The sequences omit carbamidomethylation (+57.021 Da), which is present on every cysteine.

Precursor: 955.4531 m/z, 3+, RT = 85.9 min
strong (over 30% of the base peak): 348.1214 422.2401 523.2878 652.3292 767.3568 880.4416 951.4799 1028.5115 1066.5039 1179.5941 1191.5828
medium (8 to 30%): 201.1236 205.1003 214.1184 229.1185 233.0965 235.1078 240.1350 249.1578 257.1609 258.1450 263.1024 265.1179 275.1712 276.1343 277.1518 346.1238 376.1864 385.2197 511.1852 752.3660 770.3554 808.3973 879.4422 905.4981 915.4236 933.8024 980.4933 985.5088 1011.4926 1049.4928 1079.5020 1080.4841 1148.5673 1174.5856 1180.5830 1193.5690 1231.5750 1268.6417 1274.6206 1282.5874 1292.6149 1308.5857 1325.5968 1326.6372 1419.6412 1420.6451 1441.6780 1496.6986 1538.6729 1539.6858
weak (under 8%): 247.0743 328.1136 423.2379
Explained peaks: 201.1236 is int(LD-CO) | 205.1003 is int(TM-CO) | 214.1184 is b2 | 229.1185 is int(LD) | 233.0965 is int(TM) | 235.1078 is int(DF-CO) | 247.0743 is int(MD) | 249.1578 is int(YL-CO) | 257.1609 is y2-H2O | 258.1450 is y2-NH3 | 263.1024 is int(DF) | 265.1179 is int(YT) | 275.1712 is y2 | 276.1343 is int(FQ) | 277.1518 is int(YL) | 328.1136 is int(DET-H2O) | 346.1238 is int(DET) | 348.1214 is int(TMD) | 376.1864 is int(DFL) | 385.2197 is b3 | 422.2401 is y3 | 511.1852 is int(YTMD) | 523.2878 is y4 | 652.3292 is y5 | 752.3660 is b6 | 767.3568 is y6 | 880.4416 is y7 | 915.4236 is b7 | 951.4799 is y8 | 1011.4926 is b8-NH3 | 1028.5115 is b8 | 1049.4928 is b17^2 | 1066.5039 is y9 | 1179.5941 is y10 | 1191.5828 is b9 | 1231.5750 is y20-H2O^2 | 1274.6206 is b10-H2O | 1292.6149 is b10 | 1326.6372 is y11 | 1441.6780 is y12 | 1538.6729 is b12 | 1539.6858 is b12 M+1
Sequence: NVK[+43.0058]TEHYLYTMDFLDAIDETFQK, 90%
Modifications: carbamylation on K3
Chemical formula: C129H190N30O42S
Mass error: +0.0 ppm
Share of listed intensity explained: 77%
Backbone bonds with an ion: 18 of 22
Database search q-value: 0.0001
Species: Dreissena polymorpha
Order not fixed by the main ion series: N1-V2, T4-H6, Q22-K23

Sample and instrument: Organism(s): Dreissena polymorpha. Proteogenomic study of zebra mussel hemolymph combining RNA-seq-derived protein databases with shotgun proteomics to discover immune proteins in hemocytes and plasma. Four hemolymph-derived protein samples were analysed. enzyme=trypsin. The mass spectrometer was Q Exactive.